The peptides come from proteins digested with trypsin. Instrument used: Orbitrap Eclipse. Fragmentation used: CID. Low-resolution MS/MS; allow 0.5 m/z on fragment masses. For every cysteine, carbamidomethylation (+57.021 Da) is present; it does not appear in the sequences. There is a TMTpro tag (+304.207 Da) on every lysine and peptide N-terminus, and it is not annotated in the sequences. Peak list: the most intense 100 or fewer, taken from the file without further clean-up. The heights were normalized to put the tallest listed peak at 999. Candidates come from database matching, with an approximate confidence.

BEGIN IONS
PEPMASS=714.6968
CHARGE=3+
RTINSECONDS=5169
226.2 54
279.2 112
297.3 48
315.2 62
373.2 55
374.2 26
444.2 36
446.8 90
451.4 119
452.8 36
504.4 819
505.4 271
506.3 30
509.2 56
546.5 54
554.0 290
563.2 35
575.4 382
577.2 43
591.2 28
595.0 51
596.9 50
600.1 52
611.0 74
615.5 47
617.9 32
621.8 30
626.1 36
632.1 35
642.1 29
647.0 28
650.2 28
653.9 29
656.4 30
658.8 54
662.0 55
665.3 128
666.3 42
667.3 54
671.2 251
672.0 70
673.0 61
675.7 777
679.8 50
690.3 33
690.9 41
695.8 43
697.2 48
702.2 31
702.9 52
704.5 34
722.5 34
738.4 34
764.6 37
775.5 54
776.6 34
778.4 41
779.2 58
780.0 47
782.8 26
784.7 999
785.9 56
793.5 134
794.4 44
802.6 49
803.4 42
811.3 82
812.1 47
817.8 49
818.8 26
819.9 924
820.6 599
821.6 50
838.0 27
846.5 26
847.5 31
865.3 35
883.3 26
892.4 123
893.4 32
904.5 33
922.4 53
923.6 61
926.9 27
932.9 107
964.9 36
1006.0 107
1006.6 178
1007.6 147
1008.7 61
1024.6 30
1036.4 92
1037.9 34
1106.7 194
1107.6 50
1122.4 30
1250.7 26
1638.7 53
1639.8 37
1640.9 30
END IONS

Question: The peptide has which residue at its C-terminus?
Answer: That is leucine or isoleucine (L/I).

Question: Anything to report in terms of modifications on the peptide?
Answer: Modifications to report: none.

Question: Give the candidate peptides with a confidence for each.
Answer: DMDLIDVNEAFAPQFL (0.99)

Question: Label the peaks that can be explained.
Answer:
  784.7 b(11)++
  819.9 b(12)++
  504.4 y(4)+
  675.7 b(9)++
  575.4 y(5)+
  554.0 b(7)++
  505.4 y(4)+ isotope
  1106.7 b(7)+
  793.5 y(7)+
  892.4 b(5)+
  279.2 y(2)+
  1006.0 b(15)++
  932.9 b(14)++
  1036.4 y(9)+
  446.8 b(5)++
  811.3 b(12)-H2O++ or b(12)-NH3++
  1107.6 b(7)+ isotope
  794.4 y(7)+ isotope
  704.5 y(6)-H2O+
  722.5 y(6)+
  904.5 y(8)-H2O+
  893.4 b(5)+ isotope
  1250.7 y(11)+

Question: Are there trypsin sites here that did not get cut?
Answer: None were missed.

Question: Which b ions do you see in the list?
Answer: b5, b7, b9, b11, b12, b14 and b15.